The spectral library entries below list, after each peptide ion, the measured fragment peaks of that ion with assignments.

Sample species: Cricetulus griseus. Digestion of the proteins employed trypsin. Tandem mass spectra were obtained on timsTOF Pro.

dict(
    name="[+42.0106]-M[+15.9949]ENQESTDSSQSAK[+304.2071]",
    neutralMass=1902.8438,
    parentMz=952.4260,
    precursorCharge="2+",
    ions=[(101.072,8,"imm. Q"),(125.074,4),(157.062,5),(178.168,4),(190.055,64,"b1"),(192.053,4),(203.109,20),(216.099,5),(226.084,16),(243.108,4),(253.246,79),(255.250,100),(257.255,93),(258.106,5),(259.263,81),(261.119,5),(263.276,95),(265.282,94),(275.081,4),(285.151,7),(293.142,9),(295.078,6),(319.103,4),(321.175,6),(323.110,7),(337.112,5),(343.078,4),(355.125,4),(361.120,8),(372.153,11,"int ENQ"),(388.123,5),(415.143,5),(429.213,8),(433.139,11,"b3"),(450.173,5),(450.318,9),(451.323,30,"y1"),(480.170,4),(483.178,4),(484.176,12),(487.186,6),(497.197,8,"b4-CH4SO"),(501.195,6,"int ENQE"),(522.356,26,"y2"),(543.184,4,"b4-H2O"),(544.181,8),(561.196,40,"b4"),(564.223,4),(570.211,6),(583.196,4),(588.219,7),(608.392,6),(609.386,50,"y3"),(624.251,4),(673.213,19,"b5-NH3"),(675.215,12),(676.236,6),(690.237,63,"b5"),(693.247,9),(718.234,4),(719.407,9),(721.430,5),(736.394,12),(737.445,33,"y4"),(745.280,7),(759.236,5),(762.256,4),(777.276,8,"b6"),(784.379,4,"y12-H2O(2+)"),(788.276,5),(792.870,4),(805.285,6),(806.469,8,"y5-H2O"),(824.478,48,"y5"),(831.419,4),(839.403,5),(843.278,8),(894.395,9),(908.284,5),(910.508,6),(911.340,7),(911.509,48,"y6"),(912.412,9),(1026.540,37,"y7"),(1053.389,5),(1089.431,3),(1110.576,4,"y8-NH3"),(1127.587,29,"y8"),(1198.607,7),(1214.614,20,"y9"),(1325.664,4,"y10-H2O"),(1343.662,12,"y10"),(1345.666,5),(1453.690,12,"y11-H2O"),(1678.773,10),(1714.781,6,"y13"),(1756.730,4),(1769.781,4),(1867.823,9),(1885.839,12)]
)
Confidence: 99%

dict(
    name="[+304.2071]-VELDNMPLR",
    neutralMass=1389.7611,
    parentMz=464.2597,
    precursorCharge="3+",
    ions=[(102.056,9,"imm. E"),(104.055,6,"imm. M"),(115.083,6),(157.109,9,"y1-H2O"),(161.085,7),(173.145,9),(175.122,40,"y1"),(178.170,4),(183.146,21),(184.153,3),(185.059,8),(208.072,3),(211.092,1),(213.071,1),(223.168,7),(227.173,8),(230.071,2),(231.059,17),(237.106,6),(247.078,10),(248.188,2),(249.127,14,"y6(3+)"),(251.250,69),(255.250,99),(259.258,100),(263.276,100),(265.163,1),(265.282,78),(268.101,2),(271.175,9,"y2-NH3"),(272.102,1),(279.174,6),(283.089,10),(296.179,1),(299.180,9),(304.224,3),(305.214,21,"whole tag"),(311.218,16),(315.181,17),(325.230,1),(326.136,1),(335.102,4),(339.254,6),(344.111,4),(347.062,1),(357.322,6),(359.206,1),(363.172,1),(368.228,12,"y3-NH3"),(369.825,2),(375.283,3),(376.289,24,"a1"),(381.179,1),(383.196,2),(385.256,40,"y3"),(392.861,1),(401.200,3),(404.282,36,"b1"),(411.204,2),(419.168,2),(428.116,2),(455.292,3),(457.274,2),(459.344,1),(467.139,1),(471.320,1),(482.246,1),(484.256,2),(489.215,1),(489.331,3),(498.266,1),(505.345,8),(509.276,2),(516.297,4,"y4"),(518.285,3),(519.324,2),(526.281,1),(528.218,2),(532.319,3),(533.326,34,"b2"),(596.284,2),(597.319,1),(602.408,2),(613.313,2,"y5-NH3"),(630.341,14,"y5"),(646.408,3,"b3"),(667.356,2),(673.468,1),(699.365,2),(710.328,3),(728.340,11,"y6-NH3"),(745.362,5,"y6"),(761.430,8,"b4"),(830.450,1),(857.466,1,"b5-H2O"),(858.461,4,"y7"),(883.463,1),(926.478,3),(997.532,2),(1104.555,3)]
)
Confidence: 99%

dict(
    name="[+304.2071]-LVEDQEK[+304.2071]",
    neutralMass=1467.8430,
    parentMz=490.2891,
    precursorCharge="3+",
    ions=[(115.075,4),(120.081,10),(136.039,10),(139.054,7),(173.150,5),(175.127,5),(178.168,2),(181.064,5),(195.080,1),(199.072,1),(202.053,2),(203.106,5),(219.116,4),(230.176,2),(253.243,90),(255.252,84),(259.264,87),(261.204,96),(265.284,100),(281.193,2),(305.215,8,"whole tag"),(311.171,4),(333.191,3),(357.338,2),(388.288,4),(390.303,20,"a1"),(418.300,42,"b1"),(423.216,1),(450.318,2),(451.317,14,"y1"),(517.366,21,"b2"),(518.376,1),(529.283,1),(530.326,2),(562.354,5,"y2-H2O"),(564.293,4),(580.363,4,"y2"),(618.424,2,"a3"),(646.409,6,"b3"),(673.411,1),(691.392,3,"y3-NH3"),(708.415,2,"y3"),(751.488,2),(759.453,1),(761.431,2,"b4"),(778.477,2)]
)
Confidence: 99%